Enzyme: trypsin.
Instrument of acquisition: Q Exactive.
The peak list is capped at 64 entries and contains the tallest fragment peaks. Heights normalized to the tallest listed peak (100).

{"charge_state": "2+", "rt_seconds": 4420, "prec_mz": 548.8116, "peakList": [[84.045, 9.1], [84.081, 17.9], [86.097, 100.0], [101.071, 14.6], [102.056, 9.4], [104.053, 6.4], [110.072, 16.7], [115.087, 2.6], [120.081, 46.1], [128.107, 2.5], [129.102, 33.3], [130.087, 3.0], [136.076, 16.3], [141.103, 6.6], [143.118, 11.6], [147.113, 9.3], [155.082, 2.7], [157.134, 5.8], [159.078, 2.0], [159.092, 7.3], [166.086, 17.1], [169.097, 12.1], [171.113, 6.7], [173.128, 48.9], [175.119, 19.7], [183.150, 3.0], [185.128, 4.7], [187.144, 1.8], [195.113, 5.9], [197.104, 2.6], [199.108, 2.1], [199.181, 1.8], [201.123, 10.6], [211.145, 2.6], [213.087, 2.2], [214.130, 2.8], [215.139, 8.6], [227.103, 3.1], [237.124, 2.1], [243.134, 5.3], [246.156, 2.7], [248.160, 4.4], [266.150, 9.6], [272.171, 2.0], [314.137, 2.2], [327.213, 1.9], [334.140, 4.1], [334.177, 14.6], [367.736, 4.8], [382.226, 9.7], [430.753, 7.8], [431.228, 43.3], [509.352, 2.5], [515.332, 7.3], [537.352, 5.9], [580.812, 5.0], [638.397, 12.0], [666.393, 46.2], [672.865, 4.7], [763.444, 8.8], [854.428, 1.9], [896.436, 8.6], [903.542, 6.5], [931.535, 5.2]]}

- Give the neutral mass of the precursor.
  That works out to 1095.609 Da: (m/z − 1.00728) × 2.

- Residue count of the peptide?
  10 residues in total.

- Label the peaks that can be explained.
  166.086 y1 +F | 237.124 y2 +A | 334.177 y3 +P | 431.228 y4 +P | 214.130 b2 +GR | 327.213 b3 +L | 537.352 b5 +PL | 666.393 b6 +E | 763.444 b7 +P | 382.226 b7^2 | 430.753 b8^2 +P | 931.535 b9 +A | 197.104 b2-NH3 | 509.352 a5 | 638.397 a6 | 903.542 a9 | 141.103 int(PA-CO) | 169.097 int(PA) | 183.150 int(LP-CO) | 195.113 int(PP) | 199.108 int(EP-CO) | 211.145 int(LP) | 215.139 int(LE-CO) | 227.103 int(EP) | 243.134 int(LE) | 266.150 int(PPA) | 84.045 imm(E-H2O) | 86.097 imm(L/I) | 102.056 imm(E) | 120.081 imm(F)

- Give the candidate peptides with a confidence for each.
  GRLPLEPPAF, 99%

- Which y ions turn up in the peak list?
  y1, y2, y3 and y4.

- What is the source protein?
  Uncharacterized protein (MXAN_1962, Q1DAX6), residues 94 to 103.

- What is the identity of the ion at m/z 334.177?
  The m/z 334.177 peak is y3, meaning the last 3 residues (PAF), charge 1+.